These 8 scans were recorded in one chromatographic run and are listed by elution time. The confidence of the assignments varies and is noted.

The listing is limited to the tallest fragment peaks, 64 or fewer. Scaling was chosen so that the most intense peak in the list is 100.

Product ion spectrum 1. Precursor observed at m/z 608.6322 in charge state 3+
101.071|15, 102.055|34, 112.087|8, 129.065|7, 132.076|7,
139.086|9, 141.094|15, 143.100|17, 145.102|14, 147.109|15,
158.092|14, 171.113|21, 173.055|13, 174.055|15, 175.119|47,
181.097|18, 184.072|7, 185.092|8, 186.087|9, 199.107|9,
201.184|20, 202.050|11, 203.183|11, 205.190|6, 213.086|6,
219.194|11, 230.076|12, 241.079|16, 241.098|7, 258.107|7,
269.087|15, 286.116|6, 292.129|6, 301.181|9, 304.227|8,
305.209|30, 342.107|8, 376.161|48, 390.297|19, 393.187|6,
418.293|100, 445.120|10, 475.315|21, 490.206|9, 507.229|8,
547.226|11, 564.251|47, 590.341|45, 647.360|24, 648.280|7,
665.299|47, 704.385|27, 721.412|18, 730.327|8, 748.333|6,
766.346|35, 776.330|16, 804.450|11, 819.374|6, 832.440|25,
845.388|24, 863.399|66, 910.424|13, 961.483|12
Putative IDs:
1. [+304.2054]-IGDGGQEPTTGNW[+31.9898]R 0.90
Backbone bonds with an ion: 13 of 13
Observed mass: 1822.875 Da
Order taken from the database: none
Fragment ions: imm Q (101.071), imm E (102.055), imm R-NH3 (112.087), y1-NH3 (158.092), PT-CO internal (171.113), GD internal (173.055), y1 (175.119), PT-H2O internal (181.097), GQ internal (186.087), PT internal (199.107), GDG internal (230.076), QE internal (258.107), cleaved tag (305.209), y2-NH3 (376.161), a1 (390.297), y2 (393.187), b1 (418.293), b2 (475.315), y3-NH3 (490.206), y3 (507.229), y4-NH3 (547.226), y4 (564.251), b3 (590.341), b4 (647.360), y5-NH3 (648.280), y5 (665.299), b5 (704.385), y6-H2O (748.333), y6 (766.346), a6 (804.450), b6 (832.440), y7-H2O (845.388), y7 (863.399), b7 (961.483)

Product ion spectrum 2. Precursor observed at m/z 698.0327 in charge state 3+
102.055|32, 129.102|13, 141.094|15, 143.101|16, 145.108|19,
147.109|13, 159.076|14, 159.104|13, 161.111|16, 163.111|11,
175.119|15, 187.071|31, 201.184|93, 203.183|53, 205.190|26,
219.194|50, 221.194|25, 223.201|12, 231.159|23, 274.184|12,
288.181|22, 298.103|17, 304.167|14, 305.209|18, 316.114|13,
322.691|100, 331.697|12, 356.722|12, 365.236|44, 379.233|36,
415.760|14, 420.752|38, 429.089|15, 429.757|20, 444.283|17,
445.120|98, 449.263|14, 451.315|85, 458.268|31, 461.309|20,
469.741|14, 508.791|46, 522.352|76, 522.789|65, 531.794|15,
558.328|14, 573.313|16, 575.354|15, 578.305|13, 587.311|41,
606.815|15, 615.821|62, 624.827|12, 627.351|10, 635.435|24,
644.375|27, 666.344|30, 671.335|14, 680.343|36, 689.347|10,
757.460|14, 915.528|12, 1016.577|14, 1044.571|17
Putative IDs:
1. [+304.2054]-VDPPM[+15.9949]GEEGNHK[+304.2054]R selected as M+2 0.65
2. [+304.2054]-VDP[+15.9949]PMGEEGNHK[+304.2054]R selected as M+2 0.10
3. [+304.2054]-VDPP[+15.9949]MGEEGNHK[+304.2054]R selected as M+2 0.10
4. another sequence or form 0.15
Same sequence; the site is what is uncertain.
Observed mass: 2091.076 Da (M+2 peak)
Fragment ions (best match): imm E (102.055), y1 (175.119), cleaved tag (305.209), y4 2+ (429.757), y5 2+ (458.268), y6 2+ (522.789), y7-H2O 2+ (578.305), y7 2+ (587.311), y8-H2O 2+ (606.815), y8 2+ (615.821), y9-H2O 2+ (680.343), y9 2+ (689.347), y5 (915.528), y6 (1044.571)

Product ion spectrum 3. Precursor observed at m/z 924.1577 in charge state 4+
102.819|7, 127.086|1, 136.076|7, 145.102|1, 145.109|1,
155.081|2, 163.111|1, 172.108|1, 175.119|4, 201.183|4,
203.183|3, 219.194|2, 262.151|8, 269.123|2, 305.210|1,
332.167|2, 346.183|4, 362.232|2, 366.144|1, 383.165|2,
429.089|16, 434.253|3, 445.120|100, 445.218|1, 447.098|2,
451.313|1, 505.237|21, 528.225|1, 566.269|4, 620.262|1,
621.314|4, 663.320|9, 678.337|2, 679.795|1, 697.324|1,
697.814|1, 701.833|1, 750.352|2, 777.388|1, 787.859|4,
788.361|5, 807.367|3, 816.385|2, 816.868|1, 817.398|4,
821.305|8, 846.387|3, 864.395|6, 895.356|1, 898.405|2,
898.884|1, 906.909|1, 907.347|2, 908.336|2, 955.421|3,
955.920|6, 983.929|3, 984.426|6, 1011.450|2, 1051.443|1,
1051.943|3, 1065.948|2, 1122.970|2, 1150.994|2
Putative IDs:
1. [+304.2054]-GGSDGYGSGRGFGDGYN[+0.9840]GYGGGPGGGNFGGSPGYGGGR 0.60
2. [+304.2054]-GGSDGYGSGRGFGDGYNGYGGGPGGGNFGGSPGYGGGR selected as M+1 0.30
Either deamidation, or the instrument picked a heavier isotope.
Observed mass: 3692.602 Da
Fragment ions (best match): imm Y (136.076), y1 (175.119), GGGP internal (269.123), cleaved tag (305.210), y7 2+ (332.167), y4 (346.183), b1 (362.232), PGGGN internal (383.165), y6 (566.269), b4 (621.314), y7 (663.320), b5 (678.337), y16 2+ (697.324), y16 2+ isotope (697.814), b12 2+ (701.833), y8 (750.352), b14 2+ (787.859), b14 2+ isotope (788.361), y9 (807.367), b15 2+ (816.385), y10-H2O (846.387), y10 (864.395), b7 (898.405), b17 2+ (955.421), b17 2+ isotope (955.920), b18 2+ (983.929), b18 2+ isotope (984.426), y11 (1011.450), y24-H2O 2+ (1051.443), y24-NH3 2+ (1051.943), b22 2+ (1150.994)

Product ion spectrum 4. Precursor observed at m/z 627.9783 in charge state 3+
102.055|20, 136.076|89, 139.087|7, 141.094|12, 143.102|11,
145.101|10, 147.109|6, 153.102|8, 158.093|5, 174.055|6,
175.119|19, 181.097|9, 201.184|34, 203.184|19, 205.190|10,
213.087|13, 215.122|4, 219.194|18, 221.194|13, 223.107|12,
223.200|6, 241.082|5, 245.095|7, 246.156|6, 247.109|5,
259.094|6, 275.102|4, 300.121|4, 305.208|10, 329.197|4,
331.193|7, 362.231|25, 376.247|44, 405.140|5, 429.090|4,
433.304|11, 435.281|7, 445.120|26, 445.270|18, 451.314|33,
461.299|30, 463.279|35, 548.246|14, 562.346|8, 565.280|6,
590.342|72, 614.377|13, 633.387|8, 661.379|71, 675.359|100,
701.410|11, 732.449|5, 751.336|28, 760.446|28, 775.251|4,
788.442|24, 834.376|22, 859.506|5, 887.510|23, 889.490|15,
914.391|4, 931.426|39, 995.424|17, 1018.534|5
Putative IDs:
1. [+304.2054]-ASPDLVPM[+15.9949]GEW[+31.9898]TAR 0.75
2. [+304.2054]-ASPDLVP[+15.9949]MGEW[+31.9898]TAR 0.10
Same sequence; the site is what is uncertain.
Observed mass: 1880.913 Da
Fragment ions (best match): imm E (102.055), y1-NH3 (158.093), y1 (175.119), y2 (246.156), SPD internal (300.121), cleaved tag (305.208), y3-H2O (329.197), b1 (376.247), GEW[+31.9898] internal (405.140), a2 (435.281), b2-H2O (445.270), b2 (463.279), y4-NH3 (548.246), y4 (565.280), b4 (675.359), y6 (751.336), a5 (760.446), b5 (788.442), y7-CH4SO (834.376), a6 (859.506), b6 (887.510), y8-CH4SO (931.426), y8 (995.424)

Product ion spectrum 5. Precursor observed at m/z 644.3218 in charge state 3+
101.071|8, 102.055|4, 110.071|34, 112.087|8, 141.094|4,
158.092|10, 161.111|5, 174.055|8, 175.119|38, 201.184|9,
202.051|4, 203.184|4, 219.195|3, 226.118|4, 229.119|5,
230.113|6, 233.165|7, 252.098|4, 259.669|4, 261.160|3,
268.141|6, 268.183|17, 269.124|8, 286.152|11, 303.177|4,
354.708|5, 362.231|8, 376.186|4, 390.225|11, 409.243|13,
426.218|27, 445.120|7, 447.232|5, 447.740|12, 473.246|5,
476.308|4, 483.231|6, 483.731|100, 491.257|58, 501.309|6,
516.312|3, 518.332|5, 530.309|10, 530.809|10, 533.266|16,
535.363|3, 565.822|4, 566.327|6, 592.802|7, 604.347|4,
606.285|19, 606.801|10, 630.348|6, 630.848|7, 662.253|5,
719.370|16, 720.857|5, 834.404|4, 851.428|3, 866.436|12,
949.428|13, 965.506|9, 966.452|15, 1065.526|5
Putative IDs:
1. [+304.2054]-GRW[+31.9898]DDVFLDSTQR 0.90
Backbone bonds with an ion: 10 of 12
Observed mass: 1929.944 Da
Order taken from the database: W3-D4, S10-T11
Fragment ions: imm Q (101.071), imm R-NH3 (112.087), y1-NH3 (158.092), y1 (175.119), LD internal (229.119), TQ internal (230.113), FL-CO internal (233.165), b2 2+ (259.669), FL internal (261.160), y2-NH3 (286.152), y2 (303.177), b1 (362.231), FLD internal (376.186), b4 2+ (426.218), y4-H2O (473.246), b5 2+ (483.731), y4 (491.257), b2-NH3 (501.309), b2 (518.332), b6 2+ (533.266), y5 (606.285), b7 2+ (606.801), y6 (719.370), b9 2+ (720.857), b4-NH3 (834.404), b4 (851.428), y7 (866.436), b5-NH3 (949.428), y8 (965.506), b5 (966.452), b6 (1065.526)

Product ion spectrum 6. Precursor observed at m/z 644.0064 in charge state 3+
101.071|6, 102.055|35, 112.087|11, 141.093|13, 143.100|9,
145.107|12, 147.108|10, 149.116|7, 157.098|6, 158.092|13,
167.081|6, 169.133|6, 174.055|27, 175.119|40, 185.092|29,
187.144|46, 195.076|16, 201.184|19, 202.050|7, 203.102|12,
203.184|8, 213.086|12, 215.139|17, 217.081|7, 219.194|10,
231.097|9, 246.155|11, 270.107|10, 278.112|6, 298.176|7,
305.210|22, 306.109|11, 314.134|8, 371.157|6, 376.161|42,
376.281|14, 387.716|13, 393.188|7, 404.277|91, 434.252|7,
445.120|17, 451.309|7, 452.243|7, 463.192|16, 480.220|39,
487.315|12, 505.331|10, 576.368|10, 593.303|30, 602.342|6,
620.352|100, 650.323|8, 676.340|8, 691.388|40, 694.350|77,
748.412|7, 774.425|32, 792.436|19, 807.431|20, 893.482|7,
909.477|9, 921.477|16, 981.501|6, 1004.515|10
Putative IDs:
1. [+304.2054]-VTDATETTITISW[+31.9898]R 0.90
Backbone bonds with an ion: 12 of 13
Observed mass: 1928.997 Da
Order taken from the database: none
Fragment ions: imm E (102.055), imm R-NH3 (112.087), y1-NH3 (158.092), y1 (175.119), TT-H2O internal (185.092), TI-CO internal (187.144), TT internal (203.102), TE-H2O internal (213.086), TI internal (215.139), TD internal (217.081), TE internal (231.097), SW[+31.9898]-CO internal (278.112), cleaved tag (305.210), SW[+31.9898] internal (306.109), y2-NH3 (376.161), a1 (376.281), y2 (393.188), b1 (404.277), y3-NH3 (463.192), y3 (480.220), b2-H2O (487.315), b2 (505.331), y4 (593.303), b3-H2O (602.342), b3 (620.352), y5-H2O (676.340), b4 (691.388), y5 (694.350), b5-H2O (774.425), b5 (792.436), y6 (807.431), a6 (893.482), b6 (921.477), b7-H2O (1004.515)

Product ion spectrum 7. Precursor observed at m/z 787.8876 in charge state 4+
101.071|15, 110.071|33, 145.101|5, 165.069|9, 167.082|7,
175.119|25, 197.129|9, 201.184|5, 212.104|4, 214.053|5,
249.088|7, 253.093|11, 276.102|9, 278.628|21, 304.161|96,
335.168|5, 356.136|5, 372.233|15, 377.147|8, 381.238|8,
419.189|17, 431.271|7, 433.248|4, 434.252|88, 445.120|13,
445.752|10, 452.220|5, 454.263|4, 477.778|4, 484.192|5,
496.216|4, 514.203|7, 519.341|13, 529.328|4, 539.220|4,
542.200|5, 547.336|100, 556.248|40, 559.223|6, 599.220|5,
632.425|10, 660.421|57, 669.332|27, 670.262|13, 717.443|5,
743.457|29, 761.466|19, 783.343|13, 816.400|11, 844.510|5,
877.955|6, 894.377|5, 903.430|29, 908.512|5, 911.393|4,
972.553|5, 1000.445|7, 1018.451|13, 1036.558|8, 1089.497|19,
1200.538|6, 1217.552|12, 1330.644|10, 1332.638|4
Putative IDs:
1. [+304.2054]-ELLTM[+15.9949]QLADW[+31.9898]HQLQADSFIHDER 0.80
2. another sequence or form 0.20
Observed mass: 3147.521 Da
Fragment ions: imm Q (101.071), imm H (110.071), y1 (175.119), TM[+15.9949] internal (249.088), HD internal (253.093), M[+15.9949]Q internal (276.102), y4 2+ (278.628), y2 (304.161), y5 2+ (335.168), W[+31.9898]H internal (356.136), TM[+15.9949]Q internal (377.147), y3 (419.189), b1 (434.252), y7 2+ (452.220), W[+31.9898]HQ internal (484.192), a2 (519.341), b2-H2O (529.328), y4-NH3 (539.220), ADW[+31.9898]H internal (542.200), b2 (547.336), y4 (556.248), DW[+31.9898]HQ internal (599.220), a3 (632.425), b3 (660.421), y5 (669.332), b4-H2O (743.457), b4 (761.466), y6 (816.400), b5-CH4SO (844.510), y7 (903.430), b5 (908.512), b6-CH4SO (972.553), y16 2+ (1000.445), y8 (1018.451), b6 (1036.558), y9 (1089.497), y10-NH3 (1200.538), y10 (1217.552), y11 (1330.644)

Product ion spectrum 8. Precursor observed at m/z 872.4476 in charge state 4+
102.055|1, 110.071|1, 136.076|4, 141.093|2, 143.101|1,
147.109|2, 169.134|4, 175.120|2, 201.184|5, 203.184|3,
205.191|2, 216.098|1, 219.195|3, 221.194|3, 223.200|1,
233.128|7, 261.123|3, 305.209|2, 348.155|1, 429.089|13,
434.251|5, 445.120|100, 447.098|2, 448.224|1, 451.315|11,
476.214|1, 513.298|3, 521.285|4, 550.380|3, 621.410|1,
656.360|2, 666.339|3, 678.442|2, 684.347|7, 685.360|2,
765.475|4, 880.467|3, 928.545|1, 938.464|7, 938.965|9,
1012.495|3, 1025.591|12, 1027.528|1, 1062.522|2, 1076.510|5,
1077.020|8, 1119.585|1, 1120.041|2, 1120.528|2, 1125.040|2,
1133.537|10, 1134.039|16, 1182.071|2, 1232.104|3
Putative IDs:
1. [+304.2054]-ESYPVFYLFRDGD[-18.0106]FENPVPYSGAVK[+304.2054] 0.40
2. [+304.2054]-ESYPVFYLFRD[-18.0106]GDFENPVPYSGAVK[+304.2054] 0.40
3. another sequence or form 0.20
Same sequence; the site is what is uncertain.
Observed mass: 3485.761 Da
Fragment ions (best match): imm E (102.055), imm Y (136.076), SGA internal (216.098), cleaved tag (305.209), SYP internal (348.155), b1 (434.251), y1 (451.315), PYSGA internal (476.214), y7 2+ (513.298), b2 (521.285), y2 (550.380), y3 (621.410), a3 (656.360), b3-H2O (666.339), y4 (678.442), b3 (684.347), b3 isotope (685.360), y5 (765.475), b5 (880.467), y6 (928.545), b13 2+ (938.464), b13 2+ isotope (938.965), y7 (1025.591), b6 (1027.528), b15 2+ (1076.510), b15 2+ isotope (1077.020), b16-NH3 2+ (1125.040), b16 2+ (1133.537), b16 2+ isotope (1134.039), b17 2+ (1182.071)

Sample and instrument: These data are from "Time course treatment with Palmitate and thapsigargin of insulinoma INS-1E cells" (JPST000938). This sample is of Rattus rattus origin. Conditions of this sample: material: INS-1E insulinoma cells; strain: INS-1E. Digestion enzyme: trypsin. Instrument and fragmentation method: LTQ Orbitrap Velos, HCD.